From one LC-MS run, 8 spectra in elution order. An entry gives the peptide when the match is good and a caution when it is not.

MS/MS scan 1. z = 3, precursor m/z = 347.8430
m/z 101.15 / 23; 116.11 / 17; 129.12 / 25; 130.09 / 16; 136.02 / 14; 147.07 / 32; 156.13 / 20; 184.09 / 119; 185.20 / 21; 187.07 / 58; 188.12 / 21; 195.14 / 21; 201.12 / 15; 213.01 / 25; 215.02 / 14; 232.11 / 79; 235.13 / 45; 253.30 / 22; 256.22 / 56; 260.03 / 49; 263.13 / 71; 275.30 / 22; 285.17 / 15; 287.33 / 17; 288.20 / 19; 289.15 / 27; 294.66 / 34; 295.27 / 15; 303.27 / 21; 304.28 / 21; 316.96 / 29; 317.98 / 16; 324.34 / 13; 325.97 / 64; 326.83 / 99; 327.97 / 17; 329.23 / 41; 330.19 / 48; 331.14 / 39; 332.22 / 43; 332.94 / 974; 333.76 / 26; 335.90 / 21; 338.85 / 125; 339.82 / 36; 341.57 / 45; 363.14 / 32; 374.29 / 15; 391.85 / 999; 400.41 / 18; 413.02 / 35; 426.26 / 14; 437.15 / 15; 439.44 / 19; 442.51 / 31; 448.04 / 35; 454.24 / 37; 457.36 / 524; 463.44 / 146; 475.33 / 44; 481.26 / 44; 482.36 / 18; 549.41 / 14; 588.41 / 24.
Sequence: [Carbamidomethyl]-AMGHIEAGAK (70%); or other (30%)
Ion assignments: 147.07 (y1), 475.33 (y5), 588.41 (y6), 391.85 (y8++), 457.36 (y9++), 260.03 (b2), 454.24 (b4), 101.15 (a1), 232.11 (a2), 289.15 (a3)

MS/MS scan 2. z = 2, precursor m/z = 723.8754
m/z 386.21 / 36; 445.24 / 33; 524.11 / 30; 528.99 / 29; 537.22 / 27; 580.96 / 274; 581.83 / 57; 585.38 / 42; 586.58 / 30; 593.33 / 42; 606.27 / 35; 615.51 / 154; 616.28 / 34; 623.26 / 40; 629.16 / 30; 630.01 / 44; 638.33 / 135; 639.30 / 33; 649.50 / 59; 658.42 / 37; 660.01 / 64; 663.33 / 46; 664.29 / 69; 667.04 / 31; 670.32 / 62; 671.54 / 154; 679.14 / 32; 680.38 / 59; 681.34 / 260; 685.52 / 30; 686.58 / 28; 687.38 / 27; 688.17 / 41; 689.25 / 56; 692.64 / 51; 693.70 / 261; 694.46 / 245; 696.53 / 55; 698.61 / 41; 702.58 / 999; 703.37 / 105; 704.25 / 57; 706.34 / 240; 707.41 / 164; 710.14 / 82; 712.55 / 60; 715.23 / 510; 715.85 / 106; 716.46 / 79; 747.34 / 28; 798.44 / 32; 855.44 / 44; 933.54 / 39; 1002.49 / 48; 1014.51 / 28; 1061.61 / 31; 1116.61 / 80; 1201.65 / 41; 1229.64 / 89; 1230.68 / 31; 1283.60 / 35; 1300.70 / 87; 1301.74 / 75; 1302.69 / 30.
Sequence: [Carbamyl]-QDVQRQGFNLAK (90%)
Ion assignments: 445.24 (y4), 649.50 (y6), 933.54 (y8), 1061.61 (y9), 580.96 (y10++), 638.33 (y11++), 386.21 (b3), 670.32 (b5), 798.44 (b6), 855.44 (b7), 1002.49 (b8), 1116.61 (b9), 1229.64 (b10), 615.51 (b10++), 1300.70 (b11), 1283.60 (b11-NH3), 1201.65 (a10), 715.23 (precursor-H2O++), 715.85 (precursor-NH3++), 1230.68 (b10 isotope), 1301.74 (b11 isotope)

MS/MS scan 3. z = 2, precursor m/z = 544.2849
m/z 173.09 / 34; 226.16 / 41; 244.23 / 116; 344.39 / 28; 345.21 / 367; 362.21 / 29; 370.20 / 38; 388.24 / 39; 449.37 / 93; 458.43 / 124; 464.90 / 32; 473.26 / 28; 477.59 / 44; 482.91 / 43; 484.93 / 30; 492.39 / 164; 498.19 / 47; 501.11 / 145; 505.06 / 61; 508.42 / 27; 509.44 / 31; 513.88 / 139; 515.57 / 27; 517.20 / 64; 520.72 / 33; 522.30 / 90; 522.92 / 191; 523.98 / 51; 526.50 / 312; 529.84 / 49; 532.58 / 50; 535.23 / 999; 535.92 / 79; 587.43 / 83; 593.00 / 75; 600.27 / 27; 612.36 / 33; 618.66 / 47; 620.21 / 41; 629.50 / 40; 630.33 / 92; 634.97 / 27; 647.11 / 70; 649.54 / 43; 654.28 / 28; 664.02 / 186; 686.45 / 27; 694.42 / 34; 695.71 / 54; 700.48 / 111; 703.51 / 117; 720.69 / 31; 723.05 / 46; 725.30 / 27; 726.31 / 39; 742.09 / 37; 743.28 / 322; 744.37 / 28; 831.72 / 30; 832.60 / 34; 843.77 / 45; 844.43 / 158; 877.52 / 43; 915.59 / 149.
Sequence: [Carbamyl]-ESQLELTPK (90%)
Ion assignments: 244.23 (y2), 345.21 (y3), 587.43 (y5), 700.48 (y6), 915.59 (y8), 173.09 (b1), 388.24 (b3), 630.33 (b5), 743.28 (b6), 844.43 (b7), 226.16 (y2-H2O), 449.37 (y8-H2O++), 370.20 (b3-H2O), 612.36 (b5-H2O), 725.30 (b6-H2O), 726.31 (b6-NH3), 473.26 (a4), 458.43 (y4 or y8++), 535.23 (precursor-H2O++), 744.37 (b6 isotope)

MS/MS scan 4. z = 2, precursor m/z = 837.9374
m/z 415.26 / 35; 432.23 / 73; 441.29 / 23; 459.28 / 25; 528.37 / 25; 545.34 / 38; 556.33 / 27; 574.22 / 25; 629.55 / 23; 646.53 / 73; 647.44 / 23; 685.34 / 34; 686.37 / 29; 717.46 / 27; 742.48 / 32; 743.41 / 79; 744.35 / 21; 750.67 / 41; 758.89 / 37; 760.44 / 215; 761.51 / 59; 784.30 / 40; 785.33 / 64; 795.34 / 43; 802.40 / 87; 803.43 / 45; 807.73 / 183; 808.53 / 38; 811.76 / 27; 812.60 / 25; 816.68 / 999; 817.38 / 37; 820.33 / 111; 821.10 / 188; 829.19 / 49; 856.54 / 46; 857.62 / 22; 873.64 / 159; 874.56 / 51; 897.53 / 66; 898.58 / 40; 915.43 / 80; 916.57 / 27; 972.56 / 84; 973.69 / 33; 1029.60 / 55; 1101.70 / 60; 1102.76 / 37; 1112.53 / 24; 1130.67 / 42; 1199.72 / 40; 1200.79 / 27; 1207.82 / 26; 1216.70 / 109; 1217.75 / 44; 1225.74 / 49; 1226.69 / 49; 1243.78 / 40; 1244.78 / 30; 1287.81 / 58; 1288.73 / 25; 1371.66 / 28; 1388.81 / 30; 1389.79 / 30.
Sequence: TGQTADEVLNTLNK[Carbamyl]K (90%)
Ion assignments: 432.23 (y3), 545.34 (y4), 646.53 (y5), 760.44 (y6), 873.64 (y7), 972.56 (y8), 1101.70 (y9), 1216.70 (y10), 1287.81 (y11), 1388.81 (y12), 459.28 (b5), 574.22 (b6), 802.40 (b8), 915.43 (b9), 1029.60 (b10), 1130.67 (b11), 1243.78 (b12), 415.26 (y3-NH3), 528.37 (y4-NH3), 742.48 (y6-H2O), 743.41 (y6-NH3), 856.54 (y7-NH3), 1199.72 (y10-NH3), 1371.66 (y12-NH3), 441.29 (b5-H2O), 556.33 (b6-H2O), 685.34 (b7-H2O), 784.30 (b8-H2O), 785.33 (b8-NH3), 897.53 (b9-H2O), 1112.53 (b11-H2O), 1225.74 (b12-H2O), 1226.69 (b12-NH3), 647.44 (y5 isotope), 744.35 (y6-NH3 isotope), 761.51 (y6 isotope), 803.43 (b8 isotope), 857.62 (y7-NH3 isotope), 874.56 (y7 isotope), 916.57 (b9 isotope), 973.69 (y8 isotope), 1102.76 (y9 isotope), 1200.79 (y10-NH3 isotope), 1217.75 (y10 isotope), 1244.78 (b12 isotope), 1288.73 (y11 isotope), 1389.79 (y12 isotope)

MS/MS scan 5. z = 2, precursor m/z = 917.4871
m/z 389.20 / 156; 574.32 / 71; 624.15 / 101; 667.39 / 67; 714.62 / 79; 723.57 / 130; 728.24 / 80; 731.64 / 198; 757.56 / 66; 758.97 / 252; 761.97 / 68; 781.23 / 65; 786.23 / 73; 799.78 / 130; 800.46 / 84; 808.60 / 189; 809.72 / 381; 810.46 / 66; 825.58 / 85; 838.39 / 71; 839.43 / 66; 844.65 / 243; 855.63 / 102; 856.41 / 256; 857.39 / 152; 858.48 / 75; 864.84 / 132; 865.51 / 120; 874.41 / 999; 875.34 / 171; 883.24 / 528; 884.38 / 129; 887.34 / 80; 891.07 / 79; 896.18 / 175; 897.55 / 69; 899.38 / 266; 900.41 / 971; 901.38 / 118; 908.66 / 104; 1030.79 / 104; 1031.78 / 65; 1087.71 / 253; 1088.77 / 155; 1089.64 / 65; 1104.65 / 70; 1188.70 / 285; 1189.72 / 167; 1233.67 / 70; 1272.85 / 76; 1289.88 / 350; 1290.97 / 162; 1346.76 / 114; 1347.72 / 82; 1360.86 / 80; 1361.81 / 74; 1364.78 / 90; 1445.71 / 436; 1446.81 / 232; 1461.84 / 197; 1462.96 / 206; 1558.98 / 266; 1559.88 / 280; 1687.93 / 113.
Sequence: SEGVTATTGWSRLVIEK (99%)
Ion assignments: 389.20 (y3), 757.56 (y6), 844.65 (y7), 1030.79 (y8), 1087.71 (y9), 1188.70 (y10), 1289.88 (y11), 1360.86 (y12), 1461.84 (y13), 731.64 (y13++), 781.23 (y14++), 809.72 (y15++), 874.41 (y16++), 1233.67 (b12), 1346.76 (b13), 1445.71 (b14), 723.57 (b14++), 1558.98 (b15), 1687.93 (b16), 1272.85 (y11-NH3), 786.23 (b9-H2O), 908.66 (precursor-H2O++), 1031.78 (y8 isotope), 1088.77 (y9 isotope), 1189.72 (y10 isotope), 1290.97 (y11 isotope), 1347.72 (b13 isotope), 1361.81 (y12 isotope), 1446.81 (b14 isotope), 1462.96 (y13 isotope), 1559.88 (b15 isotope)

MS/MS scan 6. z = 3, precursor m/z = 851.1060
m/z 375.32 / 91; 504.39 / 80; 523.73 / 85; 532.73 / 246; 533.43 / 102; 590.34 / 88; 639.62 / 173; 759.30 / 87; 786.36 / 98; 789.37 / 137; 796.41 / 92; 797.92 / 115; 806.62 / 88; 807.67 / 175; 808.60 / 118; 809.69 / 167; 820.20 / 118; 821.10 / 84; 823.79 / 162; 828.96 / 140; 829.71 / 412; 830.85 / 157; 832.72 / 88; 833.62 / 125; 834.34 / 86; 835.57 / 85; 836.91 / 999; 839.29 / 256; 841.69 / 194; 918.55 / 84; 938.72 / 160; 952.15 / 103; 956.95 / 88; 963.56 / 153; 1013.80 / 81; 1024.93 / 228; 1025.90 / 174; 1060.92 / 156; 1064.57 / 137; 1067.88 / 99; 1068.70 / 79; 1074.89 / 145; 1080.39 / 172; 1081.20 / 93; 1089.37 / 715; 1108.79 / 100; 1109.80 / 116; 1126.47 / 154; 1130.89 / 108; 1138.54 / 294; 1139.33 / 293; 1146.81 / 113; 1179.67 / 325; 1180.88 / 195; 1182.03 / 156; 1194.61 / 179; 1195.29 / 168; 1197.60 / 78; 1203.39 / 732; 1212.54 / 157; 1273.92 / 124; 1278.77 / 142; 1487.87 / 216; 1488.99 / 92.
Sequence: [Carbamyl]-VLNRLGIESTFVDTSSREEVEK (85%); or other (15%)
Ion assignments: 375.32 (y3), 504.39 (y4), 789.37 (y6), 963.56 (y8), 1064.57 (y9), 1179.67 (y10), 1278.77 (y11), 807.67 (y14++), 1013.80 (y18++), 639.62 (b5), 809.69 (b7), 938.72 (b8), 1273.92 (b11), 1487.87 (b13), 1024.93 (b18++), 1089.37 (b19++), 1203.39 (b21++), 1108.79 (b10-H2O), 1109.80 (b10-NH3), 829.71 (b15-H2O++), 1080.39 (b19-H2O++), 1488.99 (b13 isotope)

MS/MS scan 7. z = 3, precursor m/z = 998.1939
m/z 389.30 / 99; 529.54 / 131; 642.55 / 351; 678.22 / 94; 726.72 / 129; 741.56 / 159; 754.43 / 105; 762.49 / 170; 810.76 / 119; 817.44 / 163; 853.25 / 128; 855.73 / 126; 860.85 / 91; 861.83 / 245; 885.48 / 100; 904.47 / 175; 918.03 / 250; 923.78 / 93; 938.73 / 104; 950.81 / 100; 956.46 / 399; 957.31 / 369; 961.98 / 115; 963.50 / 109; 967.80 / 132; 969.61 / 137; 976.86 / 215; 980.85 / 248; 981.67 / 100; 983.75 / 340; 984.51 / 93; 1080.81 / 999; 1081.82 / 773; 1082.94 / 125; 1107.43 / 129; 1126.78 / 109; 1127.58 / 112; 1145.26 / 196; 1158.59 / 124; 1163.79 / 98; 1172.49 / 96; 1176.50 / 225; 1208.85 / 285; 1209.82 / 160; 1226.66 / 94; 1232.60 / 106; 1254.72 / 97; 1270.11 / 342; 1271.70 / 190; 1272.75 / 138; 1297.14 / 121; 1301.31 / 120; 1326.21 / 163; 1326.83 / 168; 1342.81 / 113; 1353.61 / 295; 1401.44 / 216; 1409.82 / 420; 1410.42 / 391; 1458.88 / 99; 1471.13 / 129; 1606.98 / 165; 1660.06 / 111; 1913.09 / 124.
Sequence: NNILSQASQAMLAQAN[Deamidated]QQPQNVLQLLR (60%); or NNILSQASQAMLAQANQ[Deamidated]QPQNVLQLLR (10%); or NNILSQASQAMLAQANQQ[Deamidated]PQNVLQLLR (10%); or NNILSQASQAMLAQ[Deamidated]ANQQPQNVLQLLR (10%)
Ion assignments, assuming the first: 529.54 (y4), 642.55 (y5), 741.56 (y6), 855.73 (y7), 983.75 (y8), 1080.81 (y9), 1208.85 (y10), 726.72 (y12++), 861.83 (y15++), 918.03 (y16++), 1270.11 (y23++), 1326.21 (y24++), 956.46 (b9), 1158.59 (b11), 1271.70 (b12), 1342.81 (b13), 1913.09 (b18), 1176.50 (b22++), 1232.60 (b23++), 1297.14 (b24++), 1353.61 (b25++), 1409.82 (b26++), 1254.72 (b12-NH3), 1126.78 (b21++ or y20++), 1081.82 (y9 isotope), 1209.82 (y10 isotope), 1272.75 (b12 isotope)

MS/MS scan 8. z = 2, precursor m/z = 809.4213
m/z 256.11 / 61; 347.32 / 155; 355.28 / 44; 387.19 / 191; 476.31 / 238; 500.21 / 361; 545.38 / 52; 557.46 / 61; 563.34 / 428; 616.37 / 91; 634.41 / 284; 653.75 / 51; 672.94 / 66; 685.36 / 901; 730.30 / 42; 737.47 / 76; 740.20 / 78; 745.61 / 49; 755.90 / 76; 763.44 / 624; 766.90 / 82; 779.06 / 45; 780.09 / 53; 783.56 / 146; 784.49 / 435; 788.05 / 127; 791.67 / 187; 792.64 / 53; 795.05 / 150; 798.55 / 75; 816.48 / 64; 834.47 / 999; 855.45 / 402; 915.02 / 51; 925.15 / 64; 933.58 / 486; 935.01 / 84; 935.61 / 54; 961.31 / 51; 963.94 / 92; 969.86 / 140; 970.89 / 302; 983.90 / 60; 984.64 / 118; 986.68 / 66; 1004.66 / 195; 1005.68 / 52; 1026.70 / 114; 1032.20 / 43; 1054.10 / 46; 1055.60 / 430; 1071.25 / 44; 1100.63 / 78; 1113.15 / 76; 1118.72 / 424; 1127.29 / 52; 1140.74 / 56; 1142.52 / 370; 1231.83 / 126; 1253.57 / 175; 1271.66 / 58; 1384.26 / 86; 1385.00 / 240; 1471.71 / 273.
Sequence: [Carbamyl]-TELINAVAEASELSK (90%)
Ion assignments: 347.32 (y3), 476.31 (y4), 563.34 (y5), 634.41 (y6), 763.44 (y7), 834.47 (y8), 933.58 (y9), 1004.66 (y10), 1118.72 (y11), 1231.83 (y12), 672.94 (y13++), 737.47 (y14++), 387.19 (b3), 500.21 (b4), 685.36 (b6), 784.49 (b7), 855.45 (b8), 984.64 (b9), 1055.60 (b10), 1142.52 (b11), 1271.66 (b12), 1471.71 (b14), 545.38 (y5-H2O), 816.48 (y8-H2O), 986.68 (y10-H2O), 1100.63 (y11-H2O), 256.11 (b2-H2O), 1253.57 (b12-H2O), 616.37 (y6-H2O or y12++), 1005.68 (y10 isotope)

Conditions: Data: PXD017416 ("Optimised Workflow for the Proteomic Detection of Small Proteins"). organism=Bacillus subtilis subsp. subtilis str. 168. Sample conditions: strain: 168 trp+; material: cells; extract: Lys-C digest; method: LTQ Orbitrap Elite, CID. Spectra were acquired by CID fragmentation. The fragment scans are low resolution (about ±0.5 m/z).